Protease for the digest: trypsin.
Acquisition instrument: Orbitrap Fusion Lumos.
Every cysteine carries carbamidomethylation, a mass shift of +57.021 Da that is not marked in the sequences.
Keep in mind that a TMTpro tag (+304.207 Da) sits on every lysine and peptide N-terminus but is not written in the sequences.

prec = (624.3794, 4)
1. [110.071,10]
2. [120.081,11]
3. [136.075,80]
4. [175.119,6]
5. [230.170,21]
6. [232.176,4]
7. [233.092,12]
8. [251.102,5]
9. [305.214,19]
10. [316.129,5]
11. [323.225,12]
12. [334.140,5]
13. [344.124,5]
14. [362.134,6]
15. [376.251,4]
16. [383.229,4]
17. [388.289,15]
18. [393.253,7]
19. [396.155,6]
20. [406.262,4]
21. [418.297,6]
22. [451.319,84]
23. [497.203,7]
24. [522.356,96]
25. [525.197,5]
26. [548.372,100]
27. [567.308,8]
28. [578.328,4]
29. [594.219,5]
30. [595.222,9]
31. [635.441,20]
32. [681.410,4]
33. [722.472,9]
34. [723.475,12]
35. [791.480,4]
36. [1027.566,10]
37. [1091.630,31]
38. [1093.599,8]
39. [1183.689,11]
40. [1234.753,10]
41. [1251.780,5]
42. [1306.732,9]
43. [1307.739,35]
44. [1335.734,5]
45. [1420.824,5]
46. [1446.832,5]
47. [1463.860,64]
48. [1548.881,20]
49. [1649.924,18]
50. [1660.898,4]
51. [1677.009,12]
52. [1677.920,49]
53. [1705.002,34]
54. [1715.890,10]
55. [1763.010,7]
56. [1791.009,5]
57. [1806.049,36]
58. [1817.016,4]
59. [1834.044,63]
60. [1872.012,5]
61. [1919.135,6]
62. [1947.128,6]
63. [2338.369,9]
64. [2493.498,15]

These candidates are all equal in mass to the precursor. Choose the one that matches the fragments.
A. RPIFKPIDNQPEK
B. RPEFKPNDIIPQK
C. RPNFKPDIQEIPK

Candidate C: RPNFKPDIQEIPK.

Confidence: 99%
Ions assigned:
- 120.081: Imm-F
- 305.214: whole tag
- 451.319: y1
- 548.372: y2
- 1234.753: b5-NH3
- 1251.780: b5
- 1446.832: b7-NH3
- 1463.860: b7
- 1677.009: a9
- 1705.002: b9
- 1806.049: y10-NH3
- 1817.016: b10-NH3
- 1834.044: b10
- 1919.135: y11-H2O
- 1947.128: b11